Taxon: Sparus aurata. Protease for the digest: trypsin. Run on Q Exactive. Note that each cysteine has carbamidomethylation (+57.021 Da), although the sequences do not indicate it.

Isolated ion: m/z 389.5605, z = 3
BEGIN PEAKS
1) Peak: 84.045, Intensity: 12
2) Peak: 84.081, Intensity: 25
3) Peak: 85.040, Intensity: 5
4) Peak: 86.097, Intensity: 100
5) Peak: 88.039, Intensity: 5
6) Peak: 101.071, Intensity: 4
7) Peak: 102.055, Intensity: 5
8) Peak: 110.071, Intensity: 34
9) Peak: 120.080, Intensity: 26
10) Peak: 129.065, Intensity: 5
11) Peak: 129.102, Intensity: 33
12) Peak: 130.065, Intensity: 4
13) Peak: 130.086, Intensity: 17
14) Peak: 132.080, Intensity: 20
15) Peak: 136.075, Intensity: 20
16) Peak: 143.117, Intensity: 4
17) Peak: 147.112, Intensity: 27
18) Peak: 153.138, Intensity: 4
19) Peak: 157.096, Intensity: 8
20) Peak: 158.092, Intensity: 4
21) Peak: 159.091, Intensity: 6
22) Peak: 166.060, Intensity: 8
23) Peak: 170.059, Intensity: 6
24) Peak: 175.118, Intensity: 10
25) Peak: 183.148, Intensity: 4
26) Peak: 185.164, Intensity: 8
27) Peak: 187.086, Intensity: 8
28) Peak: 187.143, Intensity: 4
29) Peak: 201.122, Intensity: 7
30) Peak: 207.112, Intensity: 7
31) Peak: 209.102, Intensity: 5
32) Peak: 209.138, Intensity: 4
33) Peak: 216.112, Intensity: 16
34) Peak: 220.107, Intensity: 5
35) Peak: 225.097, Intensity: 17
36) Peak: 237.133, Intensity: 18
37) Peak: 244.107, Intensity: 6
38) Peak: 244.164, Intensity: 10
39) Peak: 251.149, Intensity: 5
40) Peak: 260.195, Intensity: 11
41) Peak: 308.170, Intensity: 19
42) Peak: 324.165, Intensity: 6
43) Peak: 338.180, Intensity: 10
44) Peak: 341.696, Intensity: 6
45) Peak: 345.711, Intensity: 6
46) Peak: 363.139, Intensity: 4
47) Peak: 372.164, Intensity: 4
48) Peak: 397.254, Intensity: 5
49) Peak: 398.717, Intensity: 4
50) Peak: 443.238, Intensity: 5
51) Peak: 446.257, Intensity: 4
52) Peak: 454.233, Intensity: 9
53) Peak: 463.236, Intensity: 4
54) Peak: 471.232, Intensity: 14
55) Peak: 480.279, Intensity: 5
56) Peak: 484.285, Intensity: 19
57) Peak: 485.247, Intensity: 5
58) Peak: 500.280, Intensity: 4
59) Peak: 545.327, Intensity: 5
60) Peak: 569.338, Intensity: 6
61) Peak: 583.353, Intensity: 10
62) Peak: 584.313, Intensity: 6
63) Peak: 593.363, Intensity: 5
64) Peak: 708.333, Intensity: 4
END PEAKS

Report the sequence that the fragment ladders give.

Precursor m/z 389.5605 at 3+ works out to 1165.660 Da neutral mass.

y ladder from the C-terminus, baseline water + proton = 19.018:
y1 147.112: +128.094 = K
y2 260.195: +113.083 = L/I
y3 397.254: +137.059 = H
y4 484.285: +87.031 = S
y5 583.353: +99.068 = V
What remains between the final y ion and the whole peptide (MH+)? 583.31 = unidentified residues

From the N-terminus, the b series, with one proton (1.007) as its origin:
b2 237.133: +236.126 = possibly H + V (order not shown)
b3 308.170: +71.037 = A
b4 471.232: +163.062 = Y
b5 584.313: +113.081 = L/I

Together the steps give <gap 236.126>AYLVSHLK, with each open stretch written as its mass. Each L may be isoleucine.

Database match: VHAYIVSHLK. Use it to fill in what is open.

- VH: calculated 236.127, observed 236.126
Its calculated mass is 1165.661 Da, and the precursor gives 1165.660.

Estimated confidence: 0.99
Assignments: immonium K-NH3 (84.081); immonium L/I (86.097); immonium H (110.071); y1-H2O (129.102); y1-NH3 (130.086); immonium Y (136.075); y1 (147.112); int. HA (209.102); a2 (209.138); int. SH (225.097); b2 (237.133); int. HL (251.149); y2 (260.195); b3 (308.170); int. VSH (324.165); int. SHL (338.180); int. HAY (372.164); y3 (397.254); a4 (443.238); b4 (471.232); y4 (484.285); int. HAYI (485.247); y5 (583.353); b5 (584.313)